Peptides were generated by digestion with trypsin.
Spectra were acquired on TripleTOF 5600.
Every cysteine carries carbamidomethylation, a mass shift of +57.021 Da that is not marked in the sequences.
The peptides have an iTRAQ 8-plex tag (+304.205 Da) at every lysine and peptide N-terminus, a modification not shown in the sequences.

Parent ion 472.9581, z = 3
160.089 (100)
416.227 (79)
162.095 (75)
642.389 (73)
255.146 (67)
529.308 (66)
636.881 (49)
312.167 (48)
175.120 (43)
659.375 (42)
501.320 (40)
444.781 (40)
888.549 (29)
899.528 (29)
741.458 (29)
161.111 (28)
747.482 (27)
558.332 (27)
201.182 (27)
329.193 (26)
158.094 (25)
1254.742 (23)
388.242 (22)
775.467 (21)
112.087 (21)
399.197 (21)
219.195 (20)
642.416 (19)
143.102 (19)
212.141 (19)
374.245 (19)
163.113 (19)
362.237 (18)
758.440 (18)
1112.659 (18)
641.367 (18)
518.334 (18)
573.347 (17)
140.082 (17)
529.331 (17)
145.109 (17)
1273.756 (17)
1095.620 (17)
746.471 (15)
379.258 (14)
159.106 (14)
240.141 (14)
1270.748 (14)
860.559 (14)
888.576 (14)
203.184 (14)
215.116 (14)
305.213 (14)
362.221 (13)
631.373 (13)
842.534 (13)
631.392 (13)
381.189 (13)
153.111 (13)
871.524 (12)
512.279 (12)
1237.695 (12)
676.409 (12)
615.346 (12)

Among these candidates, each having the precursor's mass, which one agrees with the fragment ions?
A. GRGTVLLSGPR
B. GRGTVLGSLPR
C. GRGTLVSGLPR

The answer is A, GRGTVLLSGPR.

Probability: 99%
Annotated peaks: 175.120 [y_1]; 329.193 [y_3]; 416.227 [y_4]; 529.308 [y_5]; 642.389 [y_6]; 741.458 [y_7]; 899.528 [y_9]; 362.237 [b_1]; 518.334 [b_2]; 676.409 [b_4]; 775.467 [b_5]; 388.242 [b_5(2+)]; 888.549 [b_6]; 444.781 [b_6(2+)]; 501.320 [b_7(2+)]; 573.347 [b_9(2+)]; 158.094 [y_1-17]; 255.146 [y_2-17]; 312.167 [y_3-17]; 399.197 [y_4-17]; 512.279 [y_5-17]; 558.332 [b_3-17]; 659.375 [b_4-17]; 758.440 [b_5-17]; 871.524 [b_6-17]; 860.559 [a_6]; 112.087 [R-17 immonium]; 305.213 [tag ion]